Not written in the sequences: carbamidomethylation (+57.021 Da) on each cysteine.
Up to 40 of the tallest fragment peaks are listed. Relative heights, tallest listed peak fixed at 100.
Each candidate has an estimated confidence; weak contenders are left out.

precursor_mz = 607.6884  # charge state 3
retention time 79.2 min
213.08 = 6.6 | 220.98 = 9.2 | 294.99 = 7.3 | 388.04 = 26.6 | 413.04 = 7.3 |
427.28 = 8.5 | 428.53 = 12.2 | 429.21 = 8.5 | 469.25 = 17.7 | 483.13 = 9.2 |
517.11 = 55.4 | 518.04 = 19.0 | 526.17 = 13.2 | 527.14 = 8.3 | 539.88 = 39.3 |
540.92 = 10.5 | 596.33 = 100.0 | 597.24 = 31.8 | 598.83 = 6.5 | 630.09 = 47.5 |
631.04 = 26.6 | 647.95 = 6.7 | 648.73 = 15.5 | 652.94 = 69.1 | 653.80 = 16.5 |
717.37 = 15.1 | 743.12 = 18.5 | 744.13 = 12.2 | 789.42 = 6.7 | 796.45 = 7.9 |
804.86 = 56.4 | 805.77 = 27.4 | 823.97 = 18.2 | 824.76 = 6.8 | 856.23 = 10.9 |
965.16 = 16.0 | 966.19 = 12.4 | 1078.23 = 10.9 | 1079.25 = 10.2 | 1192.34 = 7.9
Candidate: LVAELPEGGVLLLENVR
Est. probability: 0.50
Other possibilities: LVAEIPEGGVLLLENVR, probability 0.50
Measured neutral mass: 1820.043 Da
Fragment annotation, taking the likeliest candidate: y3 at 388.04, y4 at 517.11, y5 at 630.09, y6 at 743.12, y7 at 856.23, y7 2+ at 428.53, y12 2+ at 648.73, y15 2+ at 804.86, b2 at 213.08, b4 at 413.04, b5 at 526.17, b10 at 965.16, b10 2+ at 483.13, b11 at 1078.23, b11 2+ at 539.88, b12 2+ at 596.33, b13 2+ at 652.94, b14 2+ at 717.37, b16 2+ at 823.97, y8-H2O 2+ at 469.25, y4 13C at 518.04, b10 13C at 966.19

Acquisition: The protease here was trypsin. Fragmentation method: CID. Fragments were measured at unit resolution, so match them within 0.5 m/z.